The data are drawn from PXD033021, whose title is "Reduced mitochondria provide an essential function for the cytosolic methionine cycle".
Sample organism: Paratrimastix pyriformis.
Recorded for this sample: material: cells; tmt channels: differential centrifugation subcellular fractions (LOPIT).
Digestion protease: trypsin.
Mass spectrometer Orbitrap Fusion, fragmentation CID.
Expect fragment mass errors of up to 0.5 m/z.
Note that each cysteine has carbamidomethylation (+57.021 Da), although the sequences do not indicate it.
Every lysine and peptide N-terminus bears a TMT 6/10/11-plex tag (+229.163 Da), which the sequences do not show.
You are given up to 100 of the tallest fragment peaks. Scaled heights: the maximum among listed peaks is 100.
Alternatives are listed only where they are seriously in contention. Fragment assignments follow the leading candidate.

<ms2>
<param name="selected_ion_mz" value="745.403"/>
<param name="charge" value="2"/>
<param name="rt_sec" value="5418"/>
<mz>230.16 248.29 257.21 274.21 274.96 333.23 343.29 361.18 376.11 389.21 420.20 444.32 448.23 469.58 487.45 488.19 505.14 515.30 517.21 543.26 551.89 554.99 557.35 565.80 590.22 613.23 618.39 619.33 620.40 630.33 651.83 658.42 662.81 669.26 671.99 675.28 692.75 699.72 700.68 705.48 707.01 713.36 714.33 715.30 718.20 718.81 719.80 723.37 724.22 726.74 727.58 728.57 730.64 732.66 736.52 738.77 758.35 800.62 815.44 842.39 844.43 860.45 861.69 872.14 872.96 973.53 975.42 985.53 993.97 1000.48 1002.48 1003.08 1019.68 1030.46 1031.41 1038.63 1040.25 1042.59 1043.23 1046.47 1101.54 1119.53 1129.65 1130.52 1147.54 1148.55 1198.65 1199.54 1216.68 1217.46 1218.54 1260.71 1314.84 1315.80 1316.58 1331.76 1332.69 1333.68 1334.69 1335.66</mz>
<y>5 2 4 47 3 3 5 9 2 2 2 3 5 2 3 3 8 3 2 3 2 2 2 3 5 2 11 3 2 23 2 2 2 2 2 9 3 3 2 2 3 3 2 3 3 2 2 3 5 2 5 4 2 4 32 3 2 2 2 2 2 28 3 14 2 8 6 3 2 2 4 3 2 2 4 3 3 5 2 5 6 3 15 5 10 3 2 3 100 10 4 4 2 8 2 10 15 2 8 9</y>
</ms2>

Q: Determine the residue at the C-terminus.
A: R = arginine.

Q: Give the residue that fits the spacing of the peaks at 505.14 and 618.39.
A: Subtraction gives 113.25, which matches the residue mass of leucine or isoleucine (L/I) (113.08).

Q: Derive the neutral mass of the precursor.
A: The value is 1488.791 Da, the product of (m/z − 1.00728) and 2.

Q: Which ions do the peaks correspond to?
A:
257.21 → y2-NH3
274.21 → y2
333.23 → a1
361.18 → b1
389.21 → y3
420.20 → a2
448.23 → b2
505.14 → b3
517.21 → y4
618.39 → b4
619.33 → b4 13C
630.33 → y5
675.28 → b5
736.52 → p-H2O++
815.44 → y7
842.39 → b7-H2O
860.45 → b7
973.53 → b8
985.53 → y9
1042.59 → y10
1101.54 → b9
1129.65 → y11
1130.52 → y11 13C
1198.65 → b10-H2O
1199.54 → b10-NH3
1216.68 → b10
1315.80 → b11

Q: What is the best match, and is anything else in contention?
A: {"MSGLGANLQDVR": 0.99}

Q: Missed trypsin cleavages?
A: No, none.

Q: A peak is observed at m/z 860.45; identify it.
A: Assignment for m/z 860.45: b7, i.e. the first 7 residues (MSGLGAN), charge 1+.

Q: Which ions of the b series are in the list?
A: b1, b2, b3, b4, b5, b7, b8, b9, b10 and b11.